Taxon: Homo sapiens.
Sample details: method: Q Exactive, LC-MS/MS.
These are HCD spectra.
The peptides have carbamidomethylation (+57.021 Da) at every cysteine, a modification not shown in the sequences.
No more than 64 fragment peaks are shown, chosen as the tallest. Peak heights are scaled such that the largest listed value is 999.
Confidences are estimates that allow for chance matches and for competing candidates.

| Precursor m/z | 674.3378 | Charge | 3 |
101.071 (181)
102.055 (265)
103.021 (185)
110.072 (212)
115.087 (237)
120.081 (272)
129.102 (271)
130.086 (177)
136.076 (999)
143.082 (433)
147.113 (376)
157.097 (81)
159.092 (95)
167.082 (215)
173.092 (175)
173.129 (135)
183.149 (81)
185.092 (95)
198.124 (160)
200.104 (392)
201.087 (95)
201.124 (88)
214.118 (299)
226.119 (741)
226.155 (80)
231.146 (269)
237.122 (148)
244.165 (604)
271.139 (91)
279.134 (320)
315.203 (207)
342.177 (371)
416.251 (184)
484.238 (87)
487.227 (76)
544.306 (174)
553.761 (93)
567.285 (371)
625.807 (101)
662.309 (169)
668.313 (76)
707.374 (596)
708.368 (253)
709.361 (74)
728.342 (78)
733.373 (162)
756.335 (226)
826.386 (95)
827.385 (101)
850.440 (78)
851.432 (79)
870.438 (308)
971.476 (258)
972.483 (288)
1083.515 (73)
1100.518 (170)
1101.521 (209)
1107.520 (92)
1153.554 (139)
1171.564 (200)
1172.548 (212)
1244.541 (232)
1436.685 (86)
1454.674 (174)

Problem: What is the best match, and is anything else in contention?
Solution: AAAQPQPSVAETYYQTAPK (0.99)

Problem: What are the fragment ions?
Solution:
| m/z | ion |
|---|---|
| 136.076 | Y immonium |
| 226.119 | internal QP |
| 244.165 | y2+ |
| 707.374 | y6+ |
| 143.082 | b2+ |
| 200.104 | internal AQ |
| 147.113 | y1+ |
| 342.177 | b4+ |
| 567.285 | b6+ |
| 870.438 | y7+ |
| 214.118 | b3+ |
| 972.483 | y8+ isotope |
| 129.102 | y1-H2O+ |
| 102.055 | E immonium |
| 971.476 | y8+ |
| 115.087 | a2+ |
| 167.082 | internal PS-H2O |
| 1101.521 | y9+ isotope |
| 315.203 | y3+ |
| 1171.564 | y10+ |
| 416.251 | y4+ |
| 101.071 | Q immonium |
| 130.086 | y1-NH3+ |
| 173.092 | internal TA |
| 544.306 | y5+ |
| 1100.518 | y9+ |
| 733.373 | b8-H2O+ |
| 198.124 | internal QP-CO |
| 1153.554 | y10-H2O+ |
| 185.092 | internal PS |
| 201.087 | internal AE |
| 271.139 | internal AAQ |
| 484.238 | internal PSVAE |
| 1436.685 | y13-H2O+ |
| 157.097 | internal PS-CO |
| 226.155 | y2-H2O+ |
| 850.440 | b9+ |
| 1083.515 | y9-NH3+ |

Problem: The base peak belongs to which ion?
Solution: At m/z 136.076: Y immonium, corresponding to the immonium ion of tyrosine.

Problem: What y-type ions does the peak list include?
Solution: y1, y2, y3, y4, y5, y6, y7, y8, y9 and y10.

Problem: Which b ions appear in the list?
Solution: b2, b3, b4, b6 and b9.